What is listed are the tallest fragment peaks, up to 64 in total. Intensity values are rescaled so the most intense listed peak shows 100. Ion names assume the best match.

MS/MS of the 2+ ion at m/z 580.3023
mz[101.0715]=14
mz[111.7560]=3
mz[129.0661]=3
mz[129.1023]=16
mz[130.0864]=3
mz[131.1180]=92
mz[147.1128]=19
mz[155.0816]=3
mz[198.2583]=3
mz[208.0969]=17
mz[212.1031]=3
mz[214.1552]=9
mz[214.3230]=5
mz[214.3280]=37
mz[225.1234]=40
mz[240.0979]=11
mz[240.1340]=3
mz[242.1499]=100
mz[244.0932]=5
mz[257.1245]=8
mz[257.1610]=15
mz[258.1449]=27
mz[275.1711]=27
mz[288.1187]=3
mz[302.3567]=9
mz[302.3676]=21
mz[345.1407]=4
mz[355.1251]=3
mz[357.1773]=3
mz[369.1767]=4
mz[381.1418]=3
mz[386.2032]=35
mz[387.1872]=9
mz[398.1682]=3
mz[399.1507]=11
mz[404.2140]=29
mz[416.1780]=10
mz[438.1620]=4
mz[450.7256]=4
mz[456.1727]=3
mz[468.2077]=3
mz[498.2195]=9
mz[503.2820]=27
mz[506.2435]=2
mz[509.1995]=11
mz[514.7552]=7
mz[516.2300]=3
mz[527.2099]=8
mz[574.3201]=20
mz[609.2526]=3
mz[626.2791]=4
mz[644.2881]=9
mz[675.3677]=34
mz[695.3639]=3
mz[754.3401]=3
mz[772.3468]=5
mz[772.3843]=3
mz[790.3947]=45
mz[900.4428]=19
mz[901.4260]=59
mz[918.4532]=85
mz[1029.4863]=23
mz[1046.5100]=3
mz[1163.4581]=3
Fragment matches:
- y1, 147.1128
- y2, 275.1711
- y3, 404.2140
- y4, 503.2820
- y5, 574.3201
- y6, 675.3677
- y7, 790.3947
- y8, 918.4532
- y9, 1046.5100
- b2, 242.1499
- y1-H2O, 129.1023
- y1-NH3, 130.0864
- y2-H2O, 257.1610
- y2-NH3, 258.1449
- y3-H2O, 386.2032
- y3-NH3, 387.1872
- y7-H2O, 772.3843
- y8-H2O, 900.4428
- y8-NH3, 901.4260
- y8-H2O²⁺, 450.7256
- y9-NH3, 1029.4863
- y9-H2O²⁺, 514.7552
- b2-NH3, 225.1234
- b4-NH3, 468.2077
- a2, 214.1552
- internal QD, 244.0932
- internal QQ, 257.1245
- internal DTA, 288.1187
- internal QDT, 345.1407
- internal VEQ, 357.1773
- internal QDTA, 416.1780
- imm. Q, 101.0715
Possible identities:
1) LQQDTAVEQK: 99%
Modified residues: none | Theoretical neutral mass: 1158.5881 Da | Precursor error: +1.7 ppm | Explained intensity: 70% | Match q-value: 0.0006 | Source protein: Uncharacterized protein (lpg2166, Q5ZTJ5) | Protein's organism: Legionella pneumophila | Order taken from the database: none

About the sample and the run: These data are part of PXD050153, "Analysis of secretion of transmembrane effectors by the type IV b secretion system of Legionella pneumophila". Origin (species): Legionella pneumophila. Digestion enzyme: trypsin. Acquisition: HCD on Q Exactive.